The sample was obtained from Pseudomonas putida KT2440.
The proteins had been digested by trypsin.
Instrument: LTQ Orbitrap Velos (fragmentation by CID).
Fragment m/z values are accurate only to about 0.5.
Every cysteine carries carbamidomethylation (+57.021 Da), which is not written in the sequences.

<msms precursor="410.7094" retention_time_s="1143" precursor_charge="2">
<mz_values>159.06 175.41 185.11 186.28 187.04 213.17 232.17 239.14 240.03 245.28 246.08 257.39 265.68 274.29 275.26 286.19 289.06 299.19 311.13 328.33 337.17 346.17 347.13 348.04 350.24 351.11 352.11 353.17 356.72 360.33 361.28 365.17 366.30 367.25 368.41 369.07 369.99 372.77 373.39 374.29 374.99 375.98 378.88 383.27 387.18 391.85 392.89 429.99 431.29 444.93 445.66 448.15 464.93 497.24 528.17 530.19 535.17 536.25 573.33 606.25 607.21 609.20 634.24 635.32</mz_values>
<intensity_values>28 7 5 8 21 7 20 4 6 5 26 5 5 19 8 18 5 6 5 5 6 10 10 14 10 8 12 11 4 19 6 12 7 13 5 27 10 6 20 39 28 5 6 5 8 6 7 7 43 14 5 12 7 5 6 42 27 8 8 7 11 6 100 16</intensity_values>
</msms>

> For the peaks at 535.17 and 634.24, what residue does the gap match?
For a gap of 99.07, the match is valine (V), with residue mass 99.07.

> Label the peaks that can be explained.
246.08 (y2), 448.15 (y4), 535.17 (y5), 634.24 (y6), 367.25 (y7²⁺), 187.04 (b2), 286.19 (b3), 159.06 (a2), 536.25 (y5 M+1), 635.32 (y6 M+1)

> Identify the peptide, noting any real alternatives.
1. SVVSSDAR (0.99)

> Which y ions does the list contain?
y2, y4, y5, y6 and y7.

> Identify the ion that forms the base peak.
The identity of the m/z 634.24 peak is y6: the last 6 residues (VSSDAR), charge 1+.

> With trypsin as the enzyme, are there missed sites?
Count: 0.